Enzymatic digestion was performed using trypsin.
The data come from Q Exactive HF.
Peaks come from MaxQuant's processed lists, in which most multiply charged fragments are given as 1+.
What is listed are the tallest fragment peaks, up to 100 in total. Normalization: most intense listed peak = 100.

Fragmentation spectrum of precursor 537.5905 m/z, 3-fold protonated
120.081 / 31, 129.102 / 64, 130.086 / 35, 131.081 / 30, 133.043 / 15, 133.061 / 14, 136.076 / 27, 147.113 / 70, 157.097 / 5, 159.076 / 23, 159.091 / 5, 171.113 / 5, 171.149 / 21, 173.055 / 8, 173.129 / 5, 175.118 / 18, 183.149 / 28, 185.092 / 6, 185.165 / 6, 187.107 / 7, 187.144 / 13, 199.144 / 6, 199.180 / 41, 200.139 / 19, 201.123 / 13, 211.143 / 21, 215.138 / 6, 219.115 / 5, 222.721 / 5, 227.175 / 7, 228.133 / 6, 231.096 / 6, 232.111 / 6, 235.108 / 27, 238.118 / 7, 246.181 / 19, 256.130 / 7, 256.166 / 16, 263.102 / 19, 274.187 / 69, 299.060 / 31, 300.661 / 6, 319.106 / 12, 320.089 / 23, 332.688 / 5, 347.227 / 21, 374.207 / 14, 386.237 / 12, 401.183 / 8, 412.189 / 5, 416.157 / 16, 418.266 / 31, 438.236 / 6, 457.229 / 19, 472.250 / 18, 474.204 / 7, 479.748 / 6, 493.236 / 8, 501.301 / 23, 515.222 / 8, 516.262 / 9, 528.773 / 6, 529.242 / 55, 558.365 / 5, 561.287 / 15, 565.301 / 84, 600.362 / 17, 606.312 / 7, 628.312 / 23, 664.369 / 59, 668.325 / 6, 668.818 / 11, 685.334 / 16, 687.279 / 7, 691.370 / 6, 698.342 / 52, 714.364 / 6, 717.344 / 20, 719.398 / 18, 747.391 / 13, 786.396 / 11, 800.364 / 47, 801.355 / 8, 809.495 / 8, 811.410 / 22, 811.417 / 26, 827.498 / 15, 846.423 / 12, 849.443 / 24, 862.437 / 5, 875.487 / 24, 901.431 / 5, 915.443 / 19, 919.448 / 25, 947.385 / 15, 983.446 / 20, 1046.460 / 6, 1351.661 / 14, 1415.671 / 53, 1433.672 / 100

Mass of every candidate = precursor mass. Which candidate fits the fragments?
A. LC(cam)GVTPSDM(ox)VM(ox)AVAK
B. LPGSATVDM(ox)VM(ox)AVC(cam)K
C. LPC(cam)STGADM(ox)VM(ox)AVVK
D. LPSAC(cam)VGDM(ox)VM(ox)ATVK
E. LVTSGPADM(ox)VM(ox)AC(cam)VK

The peptide is LPSAC(cam)VGDM(ox)VM(ox)ATVK (D).

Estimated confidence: very strong, 99%
Fragment ions:
| m/z | ion |
|---|---|
| 129.10 | y1-H2O |
| 130.09 | y1-NH3 |
| 133.04 | Imm-C(cam) |
| 147.11 | y1 |
| 183.15 | a2 |
| 201.12 | y4-NH3(2+) |
| 211.14 | b2 |
| 238.12 | int. PSA-H2O |
| 246.18 | y2 |
| 256.13 | int. PSA |
| 319.11 | int. SAC(cam) |
| 320.09 | int. GDM(ox) |
| 332.69 | y6(2+) |
| 347.23 | y3 |
| 416.16 | int. PSAC(cam) |
| 418.27 | y4 |
| 501.30 | y5-CH4SO |
| 529.24 | b5 |
| 565.30 | y5 |
| 628.31 | b6 |
| 664.37 | y6 |
| 685.33 | b7 |
| 800.36 | b8 |
| 811.41 | y7 |
| 862.44 | y8-CH4SO |
| 919.45 | y9-CH4SO |
| 947.39 | b9 |
| 983.45 | y9 |
| 1046.46 | b10 |
| 1433.67 | y14-CH4SO |